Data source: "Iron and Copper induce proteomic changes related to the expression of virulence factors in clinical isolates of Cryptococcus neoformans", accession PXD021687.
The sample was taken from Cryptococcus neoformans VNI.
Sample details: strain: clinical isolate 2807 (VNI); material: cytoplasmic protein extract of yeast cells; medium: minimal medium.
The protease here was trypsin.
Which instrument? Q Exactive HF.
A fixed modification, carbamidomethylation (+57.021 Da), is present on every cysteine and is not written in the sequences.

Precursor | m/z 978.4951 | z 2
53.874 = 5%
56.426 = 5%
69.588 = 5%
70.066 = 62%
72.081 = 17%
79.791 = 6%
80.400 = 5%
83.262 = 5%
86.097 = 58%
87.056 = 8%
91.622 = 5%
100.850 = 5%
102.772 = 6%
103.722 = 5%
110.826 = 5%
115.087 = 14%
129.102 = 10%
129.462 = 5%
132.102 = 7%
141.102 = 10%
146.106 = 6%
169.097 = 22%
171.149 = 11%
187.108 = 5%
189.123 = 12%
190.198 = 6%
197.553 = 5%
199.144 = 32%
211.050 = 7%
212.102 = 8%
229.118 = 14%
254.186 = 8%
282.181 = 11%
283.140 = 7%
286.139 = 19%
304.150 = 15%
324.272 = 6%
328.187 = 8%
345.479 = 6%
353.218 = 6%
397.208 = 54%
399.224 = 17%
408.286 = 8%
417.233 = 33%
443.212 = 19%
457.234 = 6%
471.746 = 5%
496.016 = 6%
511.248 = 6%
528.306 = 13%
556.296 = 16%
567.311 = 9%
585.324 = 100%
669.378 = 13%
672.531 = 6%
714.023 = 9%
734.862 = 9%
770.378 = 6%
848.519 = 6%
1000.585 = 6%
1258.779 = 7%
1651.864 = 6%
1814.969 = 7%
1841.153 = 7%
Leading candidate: VVEDILTKDDENPAIDGI
ID confidence: 0.99
Close rivals: none close
Mods: none
Calculated mass: 1954.9735 Da
Intensity explained: 73%
Bonds covered: 11 of 17
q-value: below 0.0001
From protein: Uncharacterized protein (CNAG_04801, J9W087)
Location: 500-517
Residues the ladder does not order: T7-N12
Ions assigned:
ion	m/z
Imm-P	70.066
Imm-V	72.081
Imm-L/I	86.097
Imm-N	87.056
y1	132.102
internal PA-CO	141.102
internal PA	169.097
a2	171.149
y2	189.123
b2	199.144
internal NP	212.102
internal VE	229.118
internal PAI	282.181
internal NPA	283.140
y3-H2O	286.139
y3	304.150
b3	328.187
internal PAID	397.208
y4-H2O	399.224
y4	417.233
b4	443.212
a5	528.306
b5	556.296
y6-H2O	567.311
y6	585.324
b6	669.378
b13++	734.862
b14++	770.378